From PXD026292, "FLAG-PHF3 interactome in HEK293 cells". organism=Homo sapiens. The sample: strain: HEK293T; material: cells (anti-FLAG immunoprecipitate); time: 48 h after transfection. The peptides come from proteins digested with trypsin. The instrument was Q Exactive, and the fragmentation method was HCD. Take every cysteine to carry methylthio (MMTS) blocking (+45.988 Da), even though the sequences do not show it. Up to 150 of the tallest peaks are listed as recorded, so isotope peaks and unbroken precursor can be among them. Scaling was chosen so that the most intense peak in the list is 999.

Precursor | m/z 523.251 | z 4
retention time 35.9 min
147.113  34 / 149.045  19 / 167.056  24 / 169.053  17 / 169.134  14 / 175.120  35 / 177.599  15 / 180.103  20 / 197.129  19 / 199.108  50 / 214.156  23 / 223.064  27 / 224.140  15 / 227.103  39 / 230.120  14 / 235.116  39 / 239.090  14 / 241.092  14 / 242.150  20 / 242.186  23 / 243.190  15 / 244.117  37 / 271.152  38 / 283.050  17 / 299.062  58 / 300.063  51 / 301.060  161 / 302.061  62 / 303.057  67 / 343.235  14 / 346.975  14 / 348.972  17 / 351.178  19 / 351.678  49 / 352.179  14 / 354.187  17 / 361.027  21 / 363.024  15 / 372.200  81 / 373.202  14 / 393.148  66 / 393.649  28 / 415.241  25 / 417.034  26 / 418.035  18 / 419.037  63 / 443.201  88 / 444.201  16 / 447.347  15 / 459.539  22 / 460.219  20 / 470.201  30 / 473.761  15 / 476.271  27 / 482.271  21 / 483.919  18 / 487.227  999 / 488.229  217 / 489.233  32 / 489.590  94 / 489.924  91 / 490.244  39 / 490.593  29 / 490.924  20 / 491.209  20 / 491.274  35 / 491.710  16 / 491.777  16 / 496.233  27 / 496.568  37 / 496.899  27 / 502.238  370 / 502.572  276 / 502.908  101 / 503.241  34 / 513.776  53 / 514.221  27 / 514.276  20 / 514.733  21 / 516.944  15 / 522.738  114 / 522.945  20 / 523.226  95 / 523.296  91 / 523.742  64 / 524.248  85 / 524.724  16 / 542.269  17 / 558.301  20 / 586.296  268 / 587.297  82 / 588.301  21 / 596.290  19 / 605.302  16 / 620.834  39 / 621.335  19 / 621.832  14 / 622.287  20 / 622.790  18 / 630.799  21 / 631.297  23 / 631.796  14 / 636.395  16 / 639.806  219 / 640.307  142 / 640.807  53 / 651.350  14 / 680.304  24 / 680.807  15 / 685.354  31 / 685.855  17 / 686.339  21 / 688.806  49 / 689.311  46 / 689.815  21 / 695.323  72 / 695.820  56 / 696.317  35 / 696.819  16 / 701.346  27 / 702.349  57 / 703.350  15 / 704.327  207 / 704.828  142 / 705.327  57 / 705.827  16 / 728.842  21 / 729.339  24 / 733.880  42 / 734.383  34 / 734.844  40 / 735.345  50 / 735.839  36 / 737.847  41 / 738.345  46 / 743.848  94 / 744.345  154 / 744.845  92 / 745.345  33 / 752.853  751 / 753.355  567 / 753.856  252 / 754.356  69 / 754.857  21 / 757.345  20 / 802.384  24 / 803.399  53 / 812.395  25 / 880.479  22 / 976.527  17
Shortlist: not identified
Neutral mass: 2088.975 Da